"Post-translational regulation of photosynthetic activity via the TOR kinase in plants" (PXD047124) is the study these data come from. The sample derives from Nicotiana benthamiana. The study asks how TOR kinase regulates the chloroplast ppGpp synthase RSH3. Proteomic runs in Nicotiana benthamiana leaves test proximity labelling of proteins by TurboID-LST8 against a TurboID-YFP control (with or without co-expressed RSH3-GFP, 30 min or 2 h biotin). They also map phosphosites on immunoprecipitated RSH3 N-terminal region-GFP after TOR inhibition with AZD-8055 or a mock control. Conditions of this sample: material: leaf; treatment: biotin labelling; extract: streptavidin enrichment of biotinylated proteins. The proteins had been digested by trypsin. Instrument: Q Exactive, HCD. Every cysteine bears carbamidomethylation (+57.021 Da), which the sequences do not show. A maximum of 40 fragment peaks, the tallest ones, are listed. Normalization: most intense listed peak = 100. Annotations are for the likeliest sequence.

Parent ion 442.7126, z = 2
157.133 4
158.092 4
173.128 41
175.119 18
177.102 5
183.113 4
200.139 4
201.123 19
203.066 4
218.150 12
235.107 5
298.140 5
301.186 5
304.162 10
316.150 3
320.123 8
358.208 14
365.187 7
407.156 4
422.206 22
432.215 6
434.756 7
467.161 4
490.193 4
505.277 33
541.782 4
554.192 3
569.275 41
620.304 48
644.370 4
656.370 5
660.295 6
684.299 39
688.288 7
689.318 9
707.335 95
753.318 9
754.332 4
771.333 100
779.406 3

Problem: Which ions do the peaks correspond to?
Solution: 218.15 y2 +AK | 365.19 y3 +M[Oxidation] | 422.21 y4 +G | 569.28 y5 +F | 684.30 y6 +D | 771.33 y7 +S | 201.12 b2 +IS | 316.15 b3 +D | 200.14 y2-H2O | 301.19 y3-CH4SO | 358.21 y4-CH4SO | 505.28 y5-CH4SO | 620.30 y6-CH4SO | 707.34 y7-CH4SO | 753.32 y7-H2O | 183.11 b2-H2O | 298.14 b3-H2O | 173.13 a2 | 203.07 internal SD | 320.12 internal DFG | 407.16 internal SDFG | 467.16 internal DFGM[Oxidation]

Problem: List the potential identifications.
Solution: ISDFGM[Oxidation]AK (99%)

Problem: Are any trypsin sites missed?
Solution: Zero.